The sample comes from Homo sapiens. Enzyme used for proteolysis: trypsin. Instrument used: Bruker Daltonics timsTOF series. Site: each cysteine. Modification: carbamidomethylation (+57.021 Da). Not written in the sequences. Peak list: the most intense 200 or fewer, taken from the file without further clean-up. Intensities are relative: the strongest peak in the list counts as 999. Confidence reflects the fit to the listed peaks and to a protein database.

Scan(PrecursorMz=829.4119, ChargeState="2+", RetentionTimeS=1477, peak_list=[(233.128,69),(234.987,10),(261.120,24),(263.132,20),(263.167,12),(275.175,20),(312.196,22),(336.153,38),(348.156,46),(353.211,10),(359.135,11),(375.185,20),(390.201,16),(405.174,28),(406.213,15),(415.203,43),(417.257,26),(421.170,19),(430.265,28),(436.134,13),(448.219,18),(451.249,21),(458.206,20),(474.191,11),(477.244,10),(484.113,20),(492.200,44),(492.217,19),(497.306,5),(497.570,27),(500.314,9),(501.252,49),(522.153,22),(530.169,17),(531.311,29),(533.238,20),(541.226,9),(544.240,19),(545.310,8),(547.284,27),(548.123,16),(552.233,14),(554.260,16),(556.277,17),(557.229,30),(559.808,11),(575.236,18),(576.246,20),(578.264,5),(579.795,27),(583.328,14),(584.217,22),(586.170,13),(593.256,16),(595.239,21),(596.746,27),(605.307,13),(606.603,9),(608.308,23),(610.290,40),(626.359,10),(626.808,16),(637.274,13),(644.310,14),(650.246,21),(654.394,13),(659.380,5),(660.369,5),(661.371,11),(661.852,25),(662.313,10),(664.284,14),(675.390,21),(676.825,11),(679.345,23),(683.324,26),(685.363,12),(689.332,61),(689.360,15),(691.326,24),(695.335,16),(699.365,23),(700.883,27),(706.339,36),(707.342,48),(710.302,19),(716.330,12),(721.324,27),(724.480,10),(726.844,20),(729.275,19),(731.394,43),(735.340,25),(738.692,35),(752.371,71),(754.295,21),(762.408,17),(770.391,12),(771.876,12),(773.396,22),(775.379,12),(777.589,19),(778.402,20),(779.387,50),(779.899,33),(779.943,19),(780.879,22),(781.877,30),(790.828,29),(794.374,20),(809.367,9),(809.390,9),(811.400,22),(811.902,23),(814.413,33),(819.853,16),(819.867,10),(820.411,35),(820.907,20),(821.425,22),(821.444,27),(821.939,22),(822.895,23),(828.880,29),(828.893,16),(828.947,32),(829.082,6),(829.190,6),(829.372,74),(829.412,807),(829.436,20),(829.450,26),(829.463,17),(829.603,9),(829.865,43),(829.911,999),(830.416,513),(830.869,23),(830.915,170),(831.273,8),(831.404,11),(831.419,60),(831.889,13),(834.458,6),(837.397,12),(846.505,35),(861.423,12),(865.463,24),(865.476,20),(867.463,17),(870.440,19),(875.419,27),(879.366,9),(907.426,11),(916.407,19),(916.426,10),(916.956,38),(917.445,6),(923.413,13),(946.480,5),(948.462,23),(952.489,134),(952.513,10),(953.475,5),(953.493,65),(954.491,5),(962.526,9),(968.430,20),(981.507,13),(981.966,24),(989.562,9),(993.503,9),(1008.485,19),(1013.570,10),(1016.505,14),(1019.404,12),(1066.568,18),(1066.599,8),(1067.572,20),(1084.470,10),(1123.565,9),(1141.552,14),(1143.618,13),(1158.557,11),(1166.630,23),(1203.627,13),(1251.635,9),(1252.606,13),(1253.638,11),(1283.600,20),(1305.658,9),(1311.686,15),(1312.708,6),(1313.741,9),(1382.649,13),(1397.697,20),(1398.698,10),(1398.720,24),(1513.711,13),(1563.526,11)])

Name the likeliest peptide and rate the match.
* PYSGSTISLFQAMQK [0.99]

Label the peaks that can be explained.
233.128 (a(2)) | 261.120 (b(2)) | 275.175 (y(2)) | 348.156 (b(3)) | 405.174 (b(4)) | 406.213 (y(3)) | 474.191 (b(5)-H2O) | 477.244 (y(4)) | 492.217 (b(5)) | 575.236 (b(6)-H2O) | 593.256 (b(6)) | 605.307 (y(5)) | 699.365 (y(13)²⁺) | 706.339 (b(7)) | 735.340 (y(6)-NH3) | 752.371 (y(6)) | 771.876 (y(14)-H2O²⁺) | 780.879 (y(14)²⁺) | 820.411 (p-H2O²⁺) | 820.907 (p-H2O²⁺ iso1) | 829.412 (p²⁺) | 865.463 (y(7)) | 952.489 (y(8)) | 953.493 (y(8) iso1) | 954.491 (y(8) iso2) | 1166.630 (y(10)) | 1252.606 (b(12)) | 1253.638 (y(11)) | 1397.697 (y(13)) | 1398.698 (y(13) iso1)